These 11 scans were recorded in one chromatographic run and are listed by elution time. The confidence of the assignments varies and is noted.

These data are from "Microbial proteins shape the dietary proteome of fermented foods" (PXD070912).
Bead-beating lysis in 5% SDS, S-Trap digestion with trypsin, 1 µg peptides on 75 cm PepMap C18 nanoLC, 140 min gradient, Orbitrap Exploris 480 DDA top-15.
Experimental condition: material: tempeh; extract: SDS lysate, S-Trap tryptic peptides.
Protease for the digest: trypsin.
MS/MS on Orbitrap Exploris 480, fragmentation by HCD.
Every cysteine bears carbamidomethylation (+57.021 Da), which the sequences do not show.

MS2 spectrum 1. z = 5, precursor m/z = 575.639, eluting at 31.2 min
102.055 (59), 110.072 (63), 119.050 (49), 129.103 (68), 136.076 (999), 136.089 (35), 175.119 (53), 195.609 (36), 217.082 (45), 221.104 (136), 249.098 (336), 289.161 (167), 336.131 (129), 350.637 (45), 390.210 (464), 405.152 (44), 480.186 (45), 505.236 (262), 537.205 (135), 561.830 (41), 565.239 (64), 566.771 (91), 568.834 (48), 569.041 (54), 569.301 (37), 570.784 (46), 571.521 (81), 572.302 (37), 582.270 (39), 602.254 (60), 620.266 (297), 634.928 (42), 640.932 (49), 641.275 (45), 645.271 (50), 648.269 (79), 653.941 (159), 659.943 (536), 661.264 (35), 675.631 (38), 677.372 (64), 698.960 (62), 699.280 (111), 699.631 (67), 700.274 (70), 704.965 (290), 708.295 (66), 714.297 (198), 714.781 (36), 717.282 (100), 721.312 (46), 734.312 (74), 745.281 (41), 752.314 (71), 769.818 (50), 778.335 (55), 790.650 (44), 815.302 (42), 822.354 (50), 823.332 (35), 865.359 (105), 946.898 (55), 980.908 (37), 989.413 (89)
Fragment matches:
mz,ion
110.07,immonium H
136.08,immonium Y
175.12,y1
195.61,y3++
217.08,int(DT)
221.10,a2
249.10,b2
289.16,y2
336.13,b3
350.64,b7++
390.21,y3
405.15,b4-H2O
480.19,b5
505.24,y4
537.21,b6
602.25,y5-H2O
620.27,y5
640.93,b19+++
659.94,b20+++
700.27,b7
714.30,b21+++
717.28,y6-NH3
734.31,y6
752.31,b22+++
790.65,b23+++
815.30,b8
980.91,b20-NH3++
989.41,b20++
Putative peptide: (pyro)-QHSSGGYDGDTNKHHGTTGGYNDDTNR
Confidence: 0.99
Also possible: n/a
Elemental formula: C115H164N40O48
Bond coverage: 14 of 26
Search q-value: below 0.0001

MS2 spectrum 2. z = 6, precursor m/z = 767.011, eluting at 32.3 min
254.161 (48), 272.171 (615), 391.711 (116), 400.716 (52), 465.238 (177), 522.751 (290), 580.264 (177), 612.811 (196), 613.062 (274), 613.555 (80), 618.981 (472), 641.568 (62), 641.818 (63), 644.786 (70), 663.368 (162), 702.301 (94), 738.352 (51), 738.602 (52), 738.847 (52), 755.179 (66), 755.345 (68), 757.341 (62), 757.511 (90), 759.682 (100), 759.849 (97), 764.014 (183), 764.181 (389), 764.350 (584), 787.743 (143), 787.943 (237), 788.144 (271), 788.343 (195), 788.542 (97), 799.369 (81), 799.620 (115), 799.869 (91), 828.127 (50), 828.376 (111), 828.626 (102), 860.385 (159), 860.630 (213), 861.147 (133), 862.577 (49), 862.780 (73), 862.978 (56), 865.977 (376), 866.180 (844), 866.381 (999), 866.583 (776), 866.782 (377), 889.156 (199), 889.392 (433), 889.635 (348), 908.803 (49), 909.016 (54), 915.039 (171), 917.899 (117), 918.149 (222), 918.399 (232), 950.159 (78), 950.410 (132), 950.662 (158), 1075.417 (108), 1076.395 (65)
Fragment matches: no assignments
Putative peptide: not identified

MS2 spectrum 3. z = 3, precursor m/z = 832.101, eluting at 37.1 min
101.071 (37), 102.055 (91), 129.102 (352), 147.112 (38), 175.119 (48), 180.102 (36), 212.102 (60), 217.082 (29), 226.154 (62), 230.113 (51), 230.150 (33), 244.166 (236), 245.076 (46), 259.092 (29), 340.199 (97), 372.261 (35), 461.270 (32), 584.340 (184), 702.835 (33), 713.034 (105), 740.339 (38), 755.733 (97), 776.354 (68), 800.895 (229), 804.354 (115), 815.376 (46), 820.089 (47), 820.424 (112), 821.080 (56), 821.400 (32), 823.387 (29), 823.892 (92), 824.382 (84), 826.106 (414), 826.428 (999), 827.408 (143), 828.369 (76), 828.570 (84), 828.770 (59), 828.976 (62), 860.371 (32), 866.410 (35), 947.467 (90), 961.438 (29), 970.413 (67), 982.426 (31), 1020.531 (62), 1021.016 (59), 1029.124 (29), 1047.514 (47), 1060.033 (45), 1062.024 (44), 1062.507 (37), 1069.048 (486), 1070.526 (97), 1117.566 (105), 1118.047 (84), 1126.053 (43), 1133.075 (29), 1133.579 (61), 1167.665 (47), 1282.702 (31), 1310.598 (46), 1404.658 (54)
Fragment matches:
mz,ion
101.07,a1
102.06,immonium E
129.10,y1-H2O
147.11,y1
212.10,b2-H2O
217.08,int(SE)
226.15,y2-H2O
230.11,b2
230.15,int(TK)
244.17,y2
340.20,b3-H2O
372.26,y3
584.34,y11++
713.03,y21+++
755.73,y22+++
821.40,b8-H2O
826.11,precursor-H2O+++
826.43,precursor-NH3+++
961.44,b19-NH3++
1020.53,y20++
1060.03,y21-H2O++
1062.02,b21++
1069.05,y21++
1117.57,b22-NH3++
1126.05,b22++
1133.08,y22++
1133.58,y22++ 13C
1167.67,y11
1282.70,y12
1310.60,b13-NH3
Putative peptide: QTKPPASESQSADGPVDKDAIKPK
Confidence: 0.90
Also possible: n/a
Elemental formula: C106H176N30O39
Bond coverage: 8 of 23
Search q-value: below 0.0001

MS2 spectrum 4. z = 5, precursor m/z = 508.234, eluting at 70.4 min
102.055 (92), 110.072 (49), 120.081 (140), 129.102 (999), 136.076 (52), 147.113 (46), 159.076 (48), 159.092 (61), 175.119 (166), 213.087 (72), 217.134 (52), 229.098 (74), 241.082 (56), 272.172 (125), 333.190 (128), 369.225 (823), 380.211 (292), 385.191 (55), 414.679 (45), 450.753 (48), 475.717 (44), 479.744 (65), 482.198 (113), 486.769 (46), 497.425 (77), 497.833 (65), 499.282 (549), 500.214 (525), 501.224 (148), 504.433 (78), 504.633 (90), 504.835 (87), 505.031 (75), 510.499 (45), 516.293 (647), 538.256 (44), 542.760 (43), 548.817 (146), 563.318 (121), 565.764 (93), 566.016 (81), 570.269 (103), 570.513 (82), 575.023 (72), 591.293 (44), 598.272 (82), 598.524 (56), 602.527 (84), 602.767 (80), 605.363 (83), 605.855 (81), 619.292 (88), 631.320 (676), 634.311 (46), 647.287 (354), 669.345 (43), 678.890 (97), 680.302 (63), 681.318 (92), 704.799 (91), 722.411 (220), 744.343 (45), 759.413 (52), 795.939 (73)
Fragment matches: no assignments
Putative peptide: unknown

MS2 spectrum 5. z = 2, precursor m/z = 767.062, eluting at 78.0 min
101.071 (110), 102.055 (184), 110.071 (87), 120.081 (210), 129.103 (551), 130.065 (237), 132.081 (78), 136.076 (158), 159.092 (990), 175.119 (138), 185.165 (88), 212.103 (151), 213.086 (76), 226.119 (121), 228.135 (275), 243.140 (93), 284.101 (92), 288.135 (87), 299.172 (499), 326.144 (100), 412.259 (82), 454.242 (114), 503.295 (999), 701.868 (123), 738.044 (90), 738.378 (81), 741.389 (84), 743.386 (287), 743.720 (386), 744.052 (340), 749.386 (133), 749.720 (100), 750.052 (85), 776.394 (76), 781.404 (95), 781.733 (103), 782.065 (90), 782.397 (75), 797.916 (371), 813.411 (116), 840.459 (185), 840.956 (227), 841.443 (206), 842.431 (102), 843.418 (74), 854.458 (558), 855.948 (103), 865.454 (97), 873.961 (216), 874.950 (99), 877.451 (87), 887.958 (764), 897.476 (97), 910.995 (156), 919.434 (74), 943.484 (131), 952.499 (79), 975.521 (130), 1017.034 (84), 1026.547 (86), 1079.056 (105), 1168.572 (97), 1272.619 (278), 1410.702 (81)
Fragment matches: no assignments
Putative peptide: no reliable match

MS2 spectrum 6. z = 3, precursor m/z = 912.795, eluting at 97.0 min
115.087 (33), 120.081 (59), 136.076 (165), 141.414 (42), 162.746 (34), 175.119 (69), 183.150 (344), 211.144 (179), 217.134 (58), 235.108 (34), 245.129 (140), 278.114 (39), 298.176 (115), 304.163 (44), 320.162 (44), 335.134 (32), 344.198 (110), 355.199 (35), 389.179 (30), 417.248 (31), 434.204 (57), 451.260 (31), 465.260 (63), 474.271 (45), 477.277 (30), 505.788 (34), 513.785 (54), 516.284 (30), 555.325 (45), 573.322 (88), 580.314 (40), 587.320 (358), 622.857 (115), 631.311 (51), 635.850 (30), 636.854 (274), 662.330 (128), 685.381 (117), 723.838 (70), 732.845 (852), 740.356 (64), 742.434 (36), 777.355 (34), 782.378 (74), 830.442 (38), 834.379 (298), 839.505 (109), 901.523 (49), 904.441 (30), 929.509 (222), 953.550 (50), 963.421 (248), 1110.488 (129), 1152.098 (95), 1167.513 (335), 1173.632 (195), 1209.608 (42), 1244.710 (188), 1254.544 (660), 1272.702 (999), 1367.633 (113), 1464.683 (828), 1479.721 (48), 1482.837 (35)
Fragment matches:
mz,ion
120.08,immonium F
136.08,immonium Y
175.12,y1
183.15,int(IP-CO)
211.14,int(IP)
217.13,int(PF-CO)
245.13,int(PF)
278.11,int(YN)
298.18,int(PIS)
304.16,y2
320.16,b3
335.13,int(GYN)
344.20,int(PFV)
355.20,int(PISG)
389.18,y6++
417.25,y3
434.20,b4
631.31,int(PISGFE)
662.33,y5
723.84,y13-H2O++
732.85,y13++
777.36,y6
782.38,y14++
834.38,y7
904.44,y16++
963.42,y8
1110.49,y9
1167.51,y10
1254.54,y11
1367.63,y12
1464.68,y13
Putative peptide: VGYNPDK(ac)IPFVPISGFEGDNMIER
Confidence: 0.90
Also possible: n/a
Elemental formula: C124H186N30O38S
Bond coverage: 16 of 23
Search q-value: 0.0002

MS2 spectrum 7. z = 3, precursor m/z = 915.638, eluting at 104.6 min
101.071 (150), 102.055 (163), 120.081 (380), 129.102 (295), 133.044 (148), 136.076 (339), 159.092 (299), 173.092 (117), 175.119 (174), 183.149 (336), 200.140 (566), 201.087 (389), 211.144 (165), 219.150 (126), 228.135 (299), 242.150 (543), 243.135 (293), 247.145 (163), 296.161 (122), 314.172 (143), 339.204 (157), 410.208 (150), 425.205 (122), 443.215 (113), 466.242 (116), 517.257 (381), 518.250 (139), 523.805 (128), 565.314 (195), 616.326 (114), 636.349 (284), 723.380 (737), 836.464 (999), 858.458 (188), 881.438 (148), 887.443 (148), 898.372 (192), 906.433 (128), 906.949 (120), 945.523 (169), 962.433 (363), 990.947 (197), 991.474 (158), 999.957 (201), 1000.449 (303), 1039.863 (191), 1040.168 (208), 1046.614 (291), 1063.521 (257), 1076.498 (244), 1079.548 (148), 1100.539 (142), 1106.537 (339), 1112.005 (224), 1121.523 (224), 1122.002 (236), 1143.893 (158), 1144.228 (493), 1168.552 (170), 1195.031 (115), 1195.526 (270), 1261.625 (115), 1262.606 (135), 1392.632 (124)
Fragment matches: no assignments
Putative peptide: no peptide assigned

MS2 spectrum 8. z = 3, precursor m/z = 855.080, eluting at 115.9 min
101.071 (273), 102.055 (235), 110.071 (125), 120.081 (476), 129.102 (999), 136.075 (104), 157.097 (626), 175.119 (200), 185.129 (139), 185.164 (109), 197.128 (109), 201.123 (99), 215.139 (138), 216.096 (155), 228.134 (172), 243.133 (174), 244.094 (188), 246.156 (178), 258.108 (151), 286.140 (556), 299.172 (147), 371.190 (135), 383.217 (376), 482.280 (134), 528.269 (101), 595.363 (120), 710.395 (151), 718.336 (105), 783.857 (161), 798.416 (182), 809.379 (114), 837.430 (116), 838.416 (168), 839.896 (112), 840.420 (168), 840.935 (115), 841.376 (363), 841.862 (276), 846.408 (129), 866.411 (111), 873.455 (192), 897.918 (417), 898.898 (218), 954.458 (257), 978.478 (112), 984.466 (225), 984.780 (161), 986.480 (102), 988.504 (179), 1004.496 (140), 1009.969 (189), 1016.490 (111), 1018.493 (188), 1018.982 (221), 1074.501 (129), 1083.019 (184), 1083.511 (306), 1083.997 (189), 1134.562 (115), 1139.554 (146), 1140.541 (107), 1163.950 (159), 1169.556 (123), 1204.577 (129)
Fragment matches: no assignments
Putative peptide: not identified

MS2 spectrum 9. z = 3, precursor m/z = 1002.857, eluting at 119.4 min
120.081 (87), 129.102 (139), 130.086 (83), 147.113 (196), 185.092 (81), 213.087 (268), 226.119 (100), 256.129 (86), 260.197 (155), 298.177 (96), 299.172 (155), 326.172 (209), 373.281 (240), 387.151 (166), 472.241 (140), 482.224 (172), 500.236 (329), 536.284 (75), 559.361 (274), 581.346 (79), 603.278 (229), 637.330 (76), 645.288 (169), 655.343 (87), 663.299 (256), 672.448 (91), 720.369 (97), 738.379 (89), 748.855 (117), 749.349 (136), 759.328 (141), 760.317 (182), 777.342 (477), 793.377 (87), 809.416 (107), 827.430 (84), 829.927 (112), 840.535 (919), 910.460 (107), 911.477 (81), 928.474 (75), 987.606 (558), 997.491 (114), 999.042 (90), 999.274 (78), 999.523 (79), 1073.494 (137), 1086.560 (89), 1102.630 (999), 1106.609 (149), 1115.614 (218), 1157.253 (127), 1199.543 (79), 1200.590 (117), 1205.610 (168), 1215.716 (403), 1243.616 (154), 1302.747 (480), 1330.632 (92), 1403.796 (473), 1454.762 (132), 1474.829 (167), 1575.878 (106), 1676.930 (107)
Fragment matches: no assignments
Putative peptide: unidentified

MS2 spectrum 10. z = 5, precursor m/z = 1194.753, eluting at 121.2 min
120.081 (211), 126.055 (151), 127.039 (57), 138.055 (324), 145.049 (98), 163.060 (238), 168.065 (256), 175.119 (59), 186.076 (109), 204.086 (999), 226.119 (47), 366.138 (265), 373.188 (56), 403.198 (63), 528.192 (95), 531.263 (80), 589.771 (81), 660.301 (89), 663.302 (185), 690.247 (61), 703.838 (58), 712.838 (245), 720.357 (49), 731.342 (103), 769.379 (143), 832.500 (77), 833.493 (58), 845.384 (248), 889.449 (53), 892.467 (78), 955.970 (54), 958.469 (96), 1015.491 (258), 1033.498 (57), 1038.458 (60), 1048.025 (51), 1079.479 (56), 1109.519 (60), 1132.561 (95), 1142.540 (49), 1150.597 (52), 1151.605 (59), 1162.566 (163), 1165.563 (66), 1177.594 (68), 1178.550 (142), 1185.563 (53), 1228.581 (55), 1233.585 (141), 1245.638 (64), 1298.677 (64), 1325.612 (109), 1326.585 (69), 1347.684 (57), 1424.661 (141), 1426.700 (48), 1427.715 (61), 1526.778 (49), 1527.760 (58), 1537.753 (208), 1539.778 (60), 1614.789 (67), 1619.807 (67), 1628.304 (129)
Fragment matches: no assignments
Putative peptide: no reliable match

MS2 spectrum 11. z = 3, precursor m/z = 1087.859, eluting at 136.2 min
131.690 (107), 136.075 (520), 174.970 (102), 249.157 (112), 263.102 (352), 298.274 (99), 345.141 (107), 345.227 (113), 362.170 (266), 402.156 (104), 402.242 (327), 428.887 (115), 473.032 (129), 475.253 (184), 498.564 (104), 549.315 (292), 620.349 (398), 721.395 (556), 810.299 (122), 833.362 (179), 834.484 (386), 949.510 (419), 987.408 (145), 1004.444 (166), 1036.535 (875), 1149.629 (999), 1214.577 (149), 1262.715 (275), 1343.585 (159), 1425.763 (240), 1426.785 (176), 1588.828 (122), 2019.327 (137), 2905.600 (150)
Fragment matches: no assignments
Putative peptide: no reliable match